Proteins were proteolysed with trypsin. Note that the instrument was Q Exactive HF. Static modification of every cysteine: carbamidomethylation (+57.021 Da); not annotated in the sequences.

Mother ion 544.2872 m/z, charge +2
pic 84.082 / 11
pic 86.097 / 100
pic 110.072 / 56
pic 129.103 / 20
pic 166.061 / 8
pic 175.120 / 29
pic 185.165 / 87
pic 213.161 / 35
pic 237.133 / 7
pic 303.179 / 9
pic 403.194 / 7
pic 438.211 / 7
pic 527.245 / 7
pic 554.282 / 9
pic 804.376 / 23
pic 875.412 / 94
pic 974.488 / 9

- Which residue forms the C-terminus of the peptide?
  Arginine, R.

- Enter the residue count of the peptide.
  9 residues.

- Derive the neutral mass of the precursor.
  1086.560 Da, calculated as (m/z − 1.00728) × 2.

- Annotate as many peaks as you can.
  86.10	Imm-L/I
110.07	Imm-H
175.12	y1+
185.17	a2+
213.16	b2+
303.18	y2+
438.21	y7++
554.28	y4+
804.38	y6+
875.41	y7+
974.49	y8+

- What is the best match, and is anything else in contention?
  IVASYNHQR (firm)

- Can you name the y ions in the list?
  y1, y2, y4, y6, y7 and y8.